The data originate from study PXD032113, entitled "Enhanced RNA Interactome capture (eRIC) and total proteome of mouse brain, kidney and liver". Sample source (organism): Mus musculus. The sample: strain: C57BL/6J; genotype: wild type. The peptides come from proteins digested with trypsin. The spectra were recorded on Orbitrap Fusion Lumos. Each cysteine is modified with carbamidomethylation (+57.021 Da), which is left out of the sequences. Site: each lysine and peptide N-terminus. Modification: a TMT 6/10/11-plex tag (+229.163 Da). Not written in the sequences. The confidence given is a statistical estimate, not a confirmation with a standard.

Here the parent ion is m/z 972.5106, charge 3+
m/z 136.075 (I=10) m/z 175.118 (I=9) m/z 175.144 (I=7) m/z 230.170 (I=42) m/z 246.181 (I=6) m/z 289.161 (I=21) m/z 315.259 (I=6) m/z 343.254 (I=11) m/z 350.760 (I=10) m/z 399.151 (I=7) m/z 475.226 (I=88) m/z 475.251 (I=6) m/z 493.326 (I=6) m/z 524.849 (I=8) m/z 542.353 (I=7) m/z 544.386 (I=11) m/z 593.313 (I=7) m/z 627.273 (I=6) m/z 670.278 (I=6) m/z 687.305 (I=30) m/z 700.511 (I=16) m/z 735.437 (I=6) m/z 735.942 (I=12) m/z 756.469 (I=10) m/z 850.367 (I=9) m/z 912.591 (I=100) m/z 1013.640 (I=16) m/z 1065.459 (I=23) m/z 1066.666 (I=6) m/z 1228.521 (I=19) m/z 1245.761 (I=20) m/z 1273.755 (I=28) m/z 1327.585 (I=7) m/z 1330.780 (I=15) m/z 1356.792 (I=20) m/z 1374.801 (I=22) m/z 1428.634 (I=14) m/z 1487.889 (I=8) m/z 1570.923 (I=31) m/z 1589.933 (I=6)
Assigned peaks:
175.118 y1
289.161 y3
475.226 y5
687.305 y7
850.367 y8
1065.459 y10
1228.521 y11
1327.585 y12
1428.634 y13
343.254 b1
700.511 b2
350.760 b2++
912.591 b4
1013.640 b5
1273.755 b7
1374.801 b8
1487.889 b9
670.278 y7-NH3
1356.792 b8-H2O
735.437 b9-H2O++
1570.923 b10-H2O
315.259 a1
1245.761 a7
399.151 int(PDGE)
475.251 int(PYTI)
136.075 immonium Y
230.170 intact tag
Peptide: LKPDTPYTITVYSQYPDGEGGR - near certain, 99%
Modifications: only the fixed ones | Chemical formula: C126[13C]8H205N29[15N]2O41 | Monoisotopic mass: 2914.5118 Da | Precursor mass error: -0.6 ppm | Explained intensity: 84% | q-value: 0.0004 | Taxon: Mus musculus